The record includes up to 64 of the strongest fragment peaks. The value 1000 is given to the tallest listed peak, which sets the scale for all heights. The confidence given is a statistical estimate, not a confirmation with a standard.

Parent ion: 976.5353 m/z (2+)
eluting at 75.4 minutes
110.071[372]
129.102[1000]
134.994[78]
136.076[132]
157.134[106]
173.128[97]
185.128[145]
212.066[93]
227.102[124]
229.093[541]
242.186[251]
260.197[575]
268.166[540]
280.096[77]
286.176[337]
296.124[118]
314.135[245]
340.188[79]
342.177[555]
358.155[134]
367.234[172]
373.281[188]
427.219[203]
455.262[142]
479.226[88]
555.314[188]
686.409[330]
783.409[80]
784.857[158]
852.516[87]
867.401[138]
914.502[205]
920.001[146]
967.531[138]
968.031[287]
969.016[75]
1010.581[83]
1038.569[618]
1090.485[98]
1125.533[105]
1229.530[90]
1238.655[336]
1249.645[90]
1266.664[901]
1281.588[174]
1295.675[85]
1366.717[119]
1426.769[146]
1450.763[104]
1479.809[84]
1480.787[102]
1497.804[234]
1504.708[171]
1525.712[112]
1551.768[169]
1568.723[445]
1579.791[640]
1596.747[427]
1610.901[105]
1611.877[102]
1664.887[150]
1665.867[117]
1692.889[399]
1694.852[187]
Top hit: NNLLAGLRGEPMPSELKL - 99%
Share of listed intensity explained: 57%
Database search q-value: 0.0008
From protein: Glyoxylate reductase/hydroxypyruvate reductase (GRHPR, Q9UBQ7)
Position in protein: 311-328
Observed mass: 1951.056 Da
Order not shown by the fragments: G6-E10, P11-M12, P13-E15, K17-L18
Ions assigned:
ion	m/z
b12	1266.66
b15	1579.79
b10	1038.57
y2	260.20
b3	342.18
b2	229.09
b16	1692.89
y11-H2O	1238.66
y6	686.41
prec-NH3²⁺	968.03
y2-H2O	242.19
internal PSE	314.14
y14	1497.80
y8	914.50
internal PSEL	427.22
internal PSELK	555.31
y3	373.28
a16	1664.89
y13	1426.77
internal LA	185.13
b4	455.26
prec-H2O²⁺	967.53
internal EP	227.10
internal PSE-H2O	296.12
internal LA-CO	157.13
y15	1610.90
y14-NH3	1480.79
b2-NH3	212.07
b12-NH3	1249.65
y14-H2O	1479.81
a10	1010.58
Probable second peptide in the scan: NEFGYSNRVVDLMAHMA [z=2] - y3 358.16, b11 1281.59, b13 1525.71, b14 1596.75

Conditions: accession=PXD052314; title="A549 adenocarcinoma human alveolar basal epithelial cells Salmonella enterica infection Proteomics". Species listed for the study: Escherichia coli and Homo sapiens. Experimental condition: strain: A549; material: cells. Digestion protocol: none (no protease). Fragmentation: HCD; instrument: Orbitrap Exploris 480.